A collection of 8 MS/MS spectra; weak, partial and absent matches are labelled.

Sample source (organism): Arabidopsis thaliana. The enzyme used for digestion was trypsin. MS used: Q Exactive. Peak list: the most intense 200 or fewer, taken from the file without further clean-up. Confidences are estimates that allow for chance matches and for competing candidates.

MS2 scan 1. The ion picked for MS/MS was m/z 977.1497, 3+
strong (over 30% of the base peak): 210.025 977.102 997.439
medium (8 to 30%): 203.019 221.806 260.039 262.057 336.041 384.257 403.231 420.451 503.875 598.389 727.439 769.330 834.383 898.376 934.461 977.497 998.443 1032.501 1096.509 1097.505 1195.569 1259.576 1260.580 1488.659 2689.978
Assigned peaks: 769.330: y6; 898.376: y7; 997.439: y8; 1096.509: y9; 1259.576: y10; 384.257: b4; 598.389: b6; 727.439: b7; 1195.569: y10-CH4SO; 998.443: y8 isotope; 1097.505: y9 isotope; 1260.580: y10 isotope
Hits: {"KGVVTLEEGKSAENNLYVVEGM[+15.9949]QFDR at M+1": "doubtful", "KGVVTLEEGKSAEN[+0.9840]NLYVVEGM[+15.9949]QFDR": "doubtful", "KGVVTLEEGKSAENN[+0.9840]LYVVEGM[+15.9949]QFDR": "doubtful"}
Either deamidation, or the instrument picked a heavier isotope.

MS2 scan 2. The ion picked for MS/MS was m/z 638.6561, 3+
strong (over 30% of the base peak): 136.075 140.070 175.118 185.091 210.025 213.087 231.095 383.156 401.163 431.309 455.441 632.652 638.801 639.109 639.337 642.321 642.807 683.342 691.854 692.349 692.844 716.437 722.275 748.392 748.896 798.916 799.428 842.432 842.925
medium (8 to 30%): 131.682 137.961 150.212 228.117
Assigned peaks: 175.118: y1; 431.309: y3; 716.437: y6; 642.321: y12^2; 691.854: y13^2; 748.392: y14^2; 798.916: y15^2; 842.432: y16^2; 231.095: b2; 683.342: y13-NH3^2; 213.087: b2-H2O; 401.163: b4-H2O; 632.652: parent-H2O^3; 748.896: y14^2 isotope
Hits: {"ETSTIVGDGSTQDAVKKR plus a sodium ion in place of a proton (+21.982 Da), site not determined": "tentative"}

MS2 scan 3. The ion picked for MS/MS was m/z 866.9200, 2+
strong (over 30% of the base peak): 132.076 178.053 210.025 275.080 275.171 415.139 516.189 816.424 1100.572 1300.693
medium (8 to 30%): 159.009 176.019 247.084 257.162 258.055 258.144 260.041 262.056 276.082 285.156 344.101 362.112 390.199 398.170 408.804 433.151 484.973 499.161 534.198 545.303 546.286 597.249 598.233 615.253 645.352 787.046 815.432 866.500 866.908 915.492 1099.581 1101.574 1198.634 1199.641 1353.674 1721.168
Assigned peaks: 275.171: y2; 390.199: y3; 546.286: y5; 645.352: y6; 816.424: y8; 915.492: y9; 1100.572: y11; 1199.641: y12; 1300.693: y13; 275.080: b2; 362.112: b3; 433.151: b4; 534.198: b5; 257.162: y2-H2O; 258.144: y2-NH3; 258.055: b2-NH3; 344.101: b3-H2O; 415.139: b4-H2O; 516.189: b5-H2O; 615.253: b6-H2O; 247.084: a2; 285.156: internal VGQ; 276.082: b2 isotope; 1101.574: y11 isotope
Hits: {"NC[+57.0215]SATVGQVGNVGVN[+0.9840]QK": "confident"}

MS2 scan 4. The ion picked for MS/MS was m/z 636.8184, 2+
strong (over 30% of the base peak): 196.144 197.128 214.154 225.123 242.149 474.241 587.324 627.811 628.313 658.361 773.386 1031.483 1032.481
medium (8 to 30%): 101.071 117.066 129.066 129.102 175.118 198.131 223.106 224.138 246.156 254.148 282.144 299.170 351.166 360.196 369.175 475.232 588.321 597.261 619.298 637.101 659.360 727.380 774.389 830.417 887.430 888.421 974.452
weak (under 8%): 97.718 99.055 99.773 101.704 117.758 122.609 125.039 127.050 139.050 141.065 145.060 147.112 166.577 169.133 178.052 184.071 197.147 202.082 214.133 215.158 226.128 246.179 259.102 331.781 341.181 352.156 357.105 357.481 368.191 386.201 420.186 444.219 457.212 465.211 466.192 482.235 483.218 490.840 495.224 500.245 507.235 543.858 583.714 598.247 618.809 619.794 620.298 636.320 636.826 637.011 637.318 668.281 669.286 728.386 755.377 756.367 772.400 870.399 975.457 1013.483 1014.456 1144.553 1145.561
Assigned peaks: 175.118: y1; 246.156: y2; 360.196: y3; 474.241: y4; 587.324: y5; 658.361: y6; 773.386: y7; 887.430: y8; 444.219: y8^2; 1031.483: y10; 242.149: b2; 299.170: b3; 386.201: b4; 500.245: b5; 457.212: y4-NH3; 756.367: y7-NH3; 870.399: y8-NH3; 1014.456: y10-NH3; 507.235: y10-H2O^2; 224.138: b2-H2O; 225.123: b2-NH3; 282.144: b3-NH3; 368.191: b4-H2O; 369.175: b4-NH3; 482.235: b5-H2O; 483.218: b5-NH3; 597.261: b6-H2O; 598.247: b6-NH3; 669.286: b7-NH3; 101.071: a1; 214.154: a2; 627.811: parent-H2O^2; 117.066: internal GS-CO; 127.050: internal GS-H2O; 145.060: internal GS; 184.071: internal SN-H2O; 202.082: internal SN; 259.102: internal GSN; 215.158: a2 isotope; 226.128: b2-NH3 isotope; 628.313: parent-H2O^2 isotope; 659.360: y6 isotope; 774.389: y7 isotope; 1032.481: y10 isotope
Hits: {"QLGSNN[+0.9840]ALNNAR": "confident"}

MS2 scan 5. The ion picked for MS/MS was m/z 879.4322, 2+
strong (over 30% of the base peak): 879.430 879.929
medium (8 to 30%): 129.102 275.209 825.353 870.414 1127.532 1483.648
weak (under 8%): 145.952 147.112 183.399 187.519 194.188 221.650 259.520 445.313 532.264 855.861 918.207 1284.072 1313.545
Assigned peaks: 147.112: y1; 275.209: y2; 445.313: y4; 1127.532: y11; 532.264: b5; 825.353: b8; 1313.545: b13; 1483.648: b15; 129.102: y1-H2O; 870.414: parent-H2O^2; 879.430: parent^2; 879.929: parent^2 isotope
Hits: {"ETSTIVGDGSTQDAVKK + a sodium ion in place of a proton (+21.982 Da) (site open)": "tentative"}

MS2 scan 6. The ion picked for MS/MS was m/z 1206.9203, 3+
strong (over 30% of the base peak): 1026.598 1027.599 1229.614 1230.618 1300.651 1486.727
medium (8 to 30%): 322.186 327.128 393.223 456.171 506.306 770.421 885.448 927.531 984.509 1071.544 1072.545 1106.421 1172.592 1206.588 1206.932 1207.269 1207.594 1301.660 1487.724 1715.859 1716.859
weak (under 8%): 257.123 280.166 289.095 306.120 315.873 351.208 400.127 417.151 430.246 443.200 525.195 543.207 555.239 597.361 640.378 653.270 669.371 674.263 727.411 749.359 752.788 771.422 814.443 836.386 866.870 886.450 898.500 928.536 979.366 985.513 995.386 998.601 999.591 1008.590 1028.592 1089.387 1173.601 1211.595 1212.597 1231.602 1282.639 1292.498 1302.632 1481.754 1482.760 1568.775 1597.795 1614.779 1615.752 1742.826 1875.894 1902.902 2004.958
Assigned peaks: 322.186: y2; 393.223: y3; 506.306: y4; 669.371: y5; 770.421: y6; 885.448: y7; 984.509: y8; 1071.544: y9; 1172.592: y10; 1229.614: y11; 1300.651: y12; 1486.727: y13; 1614.779: y14; 1742.826: y15; 1902.902: y16; 430.246: b4; 640.378: b6; 727.411: b7; 814.443: b8; 927.531: b9; 1026.598: b10; 1481.754: b14; 1568.775: b15; 1715.859: b16; 1875.894: b17; 1211.595: y11-H2O; 1282.639: y12-H2O; 1008.590: b10-H2O; 998.601: a10; 1206.588: parent^3; 257.123: internal QQ; 289.095: internal C[+57.0215]Q; 327.128: internal PND; 417.151: internal C[+57.0215]QQ; 443.200: internal QQW; 456.171: internal PNDE; 543.207: internal PNDES; 597.361: internal PLSSLV; 771.422: y6 isotope; 886.450: y7 isotope; 928.536: b9 isotope; 985.513: y8 isotope; 1027.599: b10 isotope; 1072.545: y9 isotope; 1173.601: y10 isotope; 1206.932: parent^3 isotope; 1207.269: parent^3 2nd isotope; 1207.594: parent^3 3rd isotope; 1212.597: y11-H2O isotope; 1230.618: y11 isotope; 1301.660: y12 isotope; 1482.760: b14 isotope; 1487.724: y13 isotope; 1716.859: b16 isotope
Hits: {"KGPFPLSSLVPNDESFC[+57.0215]QQWAGTSVDTYLAFR at M+1": "confident"}

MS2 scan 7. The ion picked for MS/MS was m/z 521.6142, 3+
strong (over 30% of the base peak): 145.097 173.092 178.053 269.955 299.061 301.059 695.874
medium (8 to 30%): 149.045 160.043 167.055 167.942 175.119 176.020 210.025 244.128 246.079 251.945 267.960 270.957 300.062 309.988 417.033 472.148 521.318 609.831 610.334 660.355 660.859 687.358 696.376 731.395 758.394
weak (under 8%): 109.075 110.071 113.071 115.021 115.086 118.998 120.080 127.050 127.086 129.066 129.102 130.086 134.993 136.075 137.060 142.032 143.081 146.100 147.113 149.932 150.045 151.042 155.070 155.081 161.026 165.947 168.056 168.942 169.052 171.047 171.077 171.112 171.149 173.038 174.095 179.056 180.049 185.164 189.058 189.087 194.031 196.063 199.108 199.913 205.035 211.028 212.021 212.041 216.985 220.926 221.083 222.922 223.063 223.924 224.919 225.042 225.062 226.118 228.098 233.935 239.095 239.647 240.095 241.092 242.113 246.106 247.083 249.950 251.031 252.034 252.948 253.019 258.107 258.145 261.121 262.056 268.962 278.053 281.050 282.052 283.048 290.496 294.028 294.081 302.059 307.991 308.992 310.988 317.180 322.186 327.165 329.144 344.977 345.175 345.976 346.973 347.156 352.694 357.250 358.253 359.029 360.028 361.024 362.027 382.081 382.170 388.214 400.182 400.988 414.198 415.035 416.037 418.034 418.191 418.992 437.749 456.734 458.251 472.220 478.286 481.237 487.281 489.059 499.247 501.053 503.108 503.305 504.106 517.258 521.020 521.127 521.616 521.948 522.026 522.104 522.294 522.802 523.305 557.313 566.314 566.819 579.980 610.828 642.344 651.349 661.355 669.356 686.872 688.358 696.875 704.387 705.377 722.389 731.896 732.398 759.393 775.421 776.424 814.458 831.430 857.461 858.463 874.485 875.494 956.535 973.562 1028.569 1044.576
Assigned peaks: 175.119: y1; 322.186: y2; 478.286: y3; 239.647: y3^2; 704.387: y5; 352.694: y5^2; 775.421: y6; 388.214: y6^2; 874.485: y7; 437.749: y7^2; 973.562: y8; 487.281: y8^2; 1044.576: y9; 566.314: y10^2; 609.831: y11^2; 660.355: y12^2; 695.874: y13^2; 731.395: y14^2; 173.092: b2; 244.128: b3; 345.175: b4; 687.358: y5-NH3; 758.394: y6-NH3; 857.461: y7-NH3; 956.535: y8-NH3; 557.313: y10-H2O^2; 651.349: y12-H2O^2; 686.872: y13-H2O^2; 722.389: y14-H2O^2; 155.081: b2-H2O; 226.118: b3-H2O; 327.165: b4-H2O; 414.198: b5-H2O; 145.097: a2; 317.180: a4; 521.616: parent^3; 228.098: internal SSA-H2O; 246.106: internal SSA; 258.145: internal SAV; 347.156: internal ATSS; 120.080: imm F; 146.100: a2 isotope; 174.095: b2 isotope; 521.948: parent^3 isotope; 566.819: y10^2 isotope; 610.334: y11^2 isotope; 660.859: y12^2 isotope; 661.355: y12^2 2nd isotope; 688.358: y5-NH3 isotope; 696.376: y13^2 isotope; 696.875: y13^2 2nd isotope; 731.896: y14^2 isotope; 732.398: y14^2 2nd isotope; 759.393: y6-NH3 isotope; 776.424: y6 isotope; 858.463: y7-NH3 isotope; 875.494: y7 isotope
Hits: {"TAATSSAVVAPERFR": "confident"}

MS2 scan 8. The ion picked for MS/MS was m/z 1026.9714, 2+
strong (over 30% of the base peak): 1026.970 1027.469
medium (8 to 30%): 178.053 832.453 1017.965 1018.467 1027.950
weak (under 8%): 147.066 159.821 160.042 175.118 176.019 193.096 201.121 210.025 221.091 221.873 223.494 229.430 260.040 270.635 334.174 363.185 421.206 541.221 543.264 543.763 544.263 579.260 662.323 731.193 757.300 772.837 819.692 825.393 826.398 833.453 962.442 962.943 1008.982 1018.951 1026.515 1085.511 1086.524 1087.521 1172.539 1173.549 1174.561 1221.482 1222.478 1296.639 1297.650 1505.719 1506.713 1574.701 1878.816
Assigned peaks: 175.118: y1; 832.453: y7; 1296.639: y11; 541.221: b4; 757.300: b6; 1221.482: b10; 1878.816: b16; 1017.965: parent-H2O^2; 1026.970: parent^2; 833.453: y7 isotope; 1018.467: parent-H2O^2 isotope; 1027.469: parent^2 isotope; 1222.478: b10 isotope; 1297.650: y11 isotope
Hits: {"ELFETDSVYDSEKLAER, carrying a sodium ion in place of a proton (+21.982 Da) at an undetermined site": "doubtful"}